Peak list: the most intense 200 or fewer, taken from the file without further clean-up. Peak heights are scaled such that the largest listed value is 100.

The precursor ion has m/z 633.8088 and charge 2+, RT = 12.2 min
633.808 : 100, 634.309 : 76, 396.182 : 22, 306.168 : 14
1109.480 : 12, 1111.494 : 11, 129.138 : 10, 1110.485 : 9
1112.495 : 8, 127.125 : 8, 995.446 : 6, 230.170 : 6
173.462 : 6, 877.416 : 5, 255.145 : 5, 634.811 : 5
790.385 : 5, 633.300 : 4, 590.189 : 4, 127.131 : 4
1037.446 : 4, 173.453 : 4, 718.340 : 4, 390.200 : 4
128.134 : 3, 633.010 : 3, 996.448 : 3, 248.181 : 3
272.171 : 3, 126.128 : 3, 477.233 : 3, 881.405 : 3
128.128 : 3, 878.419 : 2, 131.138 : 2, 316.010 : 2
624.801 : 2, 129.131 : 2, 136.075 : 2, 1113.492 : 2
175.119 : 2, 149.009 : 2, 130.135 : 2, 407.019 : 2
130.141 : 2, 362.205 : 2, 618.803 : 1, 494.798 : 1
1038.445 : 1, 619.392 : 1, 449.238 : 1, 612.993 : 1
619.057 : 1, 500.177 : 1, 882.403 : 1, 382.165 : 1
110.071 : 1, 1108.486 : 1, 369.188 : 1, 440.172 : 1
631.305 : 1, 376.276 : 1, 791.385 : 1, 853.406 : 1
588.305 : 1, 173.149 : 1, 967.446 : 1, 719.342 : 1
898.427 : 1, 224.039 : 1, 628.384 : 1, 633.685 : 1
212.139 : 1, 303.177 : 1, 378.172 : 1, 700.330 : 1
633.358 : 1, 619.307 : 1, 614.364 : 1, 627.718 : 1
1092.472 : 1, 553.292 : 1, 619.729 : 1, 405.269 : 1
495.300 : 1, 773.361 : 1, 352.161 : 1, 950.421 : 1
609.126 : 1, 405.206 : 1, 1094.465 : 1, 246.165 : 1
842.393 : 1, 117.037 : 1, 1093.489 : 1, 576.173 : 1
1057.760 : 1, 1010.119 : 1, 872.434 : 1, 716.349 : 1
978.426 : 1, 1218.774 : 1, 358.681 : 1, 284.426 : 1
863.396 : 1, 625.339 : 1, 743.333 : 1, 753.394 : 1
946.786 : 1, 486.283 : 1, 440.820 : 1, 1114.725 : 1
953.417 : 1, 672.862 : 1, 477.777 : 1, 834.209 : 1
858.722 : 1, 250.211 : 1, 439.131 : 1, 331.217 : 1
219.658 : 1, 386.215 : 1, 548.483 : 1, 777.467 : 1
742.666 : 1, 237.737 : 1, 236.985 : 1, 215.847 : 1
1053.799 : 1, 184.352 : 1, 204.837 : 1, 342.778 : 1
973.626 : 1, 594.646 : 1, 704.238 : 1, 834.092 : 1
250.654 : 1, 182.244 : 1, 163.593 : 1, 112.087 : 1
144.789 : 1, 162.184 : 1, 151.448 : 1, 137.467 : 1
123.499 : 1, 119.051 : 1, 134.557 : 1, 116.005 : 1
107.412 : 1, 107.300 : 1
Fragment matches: 175.119 [y1 +R]; 272.171 [y2 +P]; 386.215 [y3 +N]; 790.385 [y7]; 877.416 [y8 +S]; 390.200 [b1 +(+229.16)-C(+57.02)]; 477.233 [b2 +S]; 631.305 [b4 +PG]; 718.340 [b5 +S]; 881.405 [b6 +Y]; 995.446 [b7 +N]; 255.145 [y2-NH3]; 369.188 [y3-NH3]; 773.361 [y7-NH3]; 700.330 [b5-H2O]; 863.396 [b6-H2O]; 978.426 [b7-NH3]; 362.205 [a1]; 449.238 [a2]; 853.406 [a6]; 967.446 [a7]; 624.801 [precursor-H2O++]; 633.808 [precursor++]; 112.087 [imm. R-NH3]; 136.075 [imm. Y]; 230.170 [intact tag]; 126.128 [tag reporter]; 127.125 [tag reporter]; 127.131 [tag reporter]; 128.128 [tag reporter]; 128.134 [tag reporter]; 129.131 [tag reporter]; 129.138 [tag reporter]; 130.135 [tag reporter]; 130.141 [tag reporter]; 131.138 [tag reporter]; 634.309 [precursor++ isotope]; 634.811 [precursor++ 2nd isotope]; 719.342 [b5 isotope]; 791.385 [y7 isotope]; 878.419 [y8 isotope]; 882.403 [b6 isotope]; 996.448 [b7 isotope]
Likeliest peptide: (+229.16)-C(+57.02)SPGSYNPR - confident
PTMs: a TMT 6/10/11-plex tag on the N-terminus and carbamidomethylation on C1; Monoisotopic mass: 1265.6026 Da; Intensity explained: 63%; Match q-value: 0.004; Protein: Zona pellucida-binding protein 1 (ZPBP, Q9BS86); Protein's organism: Homo sapiens; Observed mass: 1265.603 Da; Residues the ladder does not order: P3-G4

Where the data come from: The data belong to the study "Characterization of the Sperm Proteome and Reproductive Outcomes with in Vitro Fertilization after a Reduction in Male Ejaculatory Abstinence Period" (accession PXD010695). The sample was prepared from Homo sapiens. Recorded for this sample: material: sperm from semen; clinical group: normal. Proteins were cut into peptides with trypsin. Fragment spectra were generated by HCD and measured on Orbitrap Fusion.